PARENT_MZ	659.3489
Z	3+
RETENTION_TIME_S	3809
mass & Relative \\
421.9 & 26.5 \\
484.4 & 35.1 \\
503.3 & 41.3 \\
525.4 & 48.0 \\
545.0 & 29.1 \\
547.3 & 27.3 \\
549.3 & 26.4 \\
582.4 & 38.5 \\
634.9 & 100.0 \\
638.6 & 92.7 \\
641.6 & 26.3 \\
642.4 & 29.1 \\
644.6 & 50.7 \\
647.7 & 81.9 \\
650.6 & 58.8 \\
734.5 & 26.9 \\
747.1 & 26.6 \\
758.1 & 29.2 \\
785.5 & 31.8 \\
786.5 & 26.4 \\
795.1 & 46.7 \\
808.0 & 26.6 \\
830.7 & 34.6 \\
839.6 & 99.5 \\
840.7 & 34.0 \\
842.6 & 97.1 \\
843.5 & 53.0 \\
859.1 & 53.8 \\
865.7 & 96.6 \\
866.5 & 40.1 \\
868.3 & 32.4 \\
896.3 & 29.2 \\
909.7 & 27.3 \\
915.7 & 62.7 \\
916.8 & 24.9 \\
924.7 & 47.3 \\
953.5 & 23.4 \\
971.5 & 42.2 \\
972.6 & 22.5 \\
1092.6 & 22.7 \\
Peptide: [Carbamidomethyl]-KLYTSYGTYGFLHQIK (prob. 0.35); else K[Carbamidomethyl]LYTSYGTYGFLHQIK (prob. 0.20); else none of these (prob. 0.45)
Ions assigned for the leading candidate: y7^2 = 421.9 | y8^2 = 503.3 | y4 = 525.4 | y9-18^2 = 545.0 | y10^2 = 582.4 | y5 = 638.6 | y13^2 = 758.1 | y6 = 785.5 | b13^2 = 795.1 | y14^2 = 839.6 | y7 = 842.6 | y7+i = 843.5 | b14^2 = 859.1 | y15^2 = 896.3 | b15^2 = 915.7 | b8-18 = 953.5 | b8 = 971.5 | b8+i = 972.6

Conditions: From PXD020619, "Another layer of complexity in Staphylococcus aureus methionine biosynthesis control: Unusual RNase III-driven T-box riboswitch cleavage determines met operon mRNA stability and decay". Origin (species): Staphylococcus aureus subsp. aureus str. Newman. Conditions of this sample: strain: Newman; material: cells; medium: chemically defined medium without methionine; treatment: methionine addition after methionine deprivation; dose: 10 mM methionine; time: 240 min after methionine addition; method: Orbitrap Elite, label-free. Proteolysis: trypsin. MS/MS fragmentation: CID. Fragments were measured at unit resolution, so match them within 0.5 m/z.